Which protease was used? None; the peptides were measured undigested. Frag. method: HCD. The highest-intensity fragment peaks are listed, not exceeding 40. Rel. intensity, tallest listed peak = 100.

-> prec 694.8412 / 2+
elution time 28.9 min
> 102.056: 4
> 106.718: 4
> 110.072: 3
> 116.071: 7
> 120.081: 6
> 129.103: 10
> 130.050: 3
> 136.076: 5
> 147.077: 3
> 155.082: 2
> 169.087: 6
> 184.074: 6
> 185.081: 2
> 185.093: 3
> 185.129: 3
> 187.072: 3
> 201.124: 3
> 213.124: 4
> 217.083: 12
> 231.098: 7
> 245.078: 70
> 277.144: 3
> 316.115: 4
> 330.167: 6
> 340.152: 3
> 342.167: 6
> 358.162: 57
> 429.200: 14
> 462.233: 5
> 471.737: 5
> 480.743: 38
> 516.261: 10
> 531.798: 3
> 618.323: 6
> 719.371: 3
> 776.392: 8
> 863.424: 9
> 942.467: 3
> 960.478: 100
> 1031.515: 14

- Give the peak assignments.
  - 462.23: y4
- 618.32: y6 +GV
- 719.37: y7 +T
- 776.39: y8 +G
- 863.42: y9 +S
- 960.48: y10 +P
- 480.74: y10^2
- 1031.52: y11 +A
- 516.26: y11^2
- 245.08: b2 +DE
- 358.16: b3 +L
- 429.20: b4 +A
- 942.47: y10-18
- 471.74: y10-18^2
- 340.15: b3-18
- 217.08: a2
- 330.17: a3
- 185.09: internal PS
- 185.13: internal LA
- 102.06: imm E

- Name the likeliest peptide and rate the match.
  #1 DELAPSGTGVSREA | 99%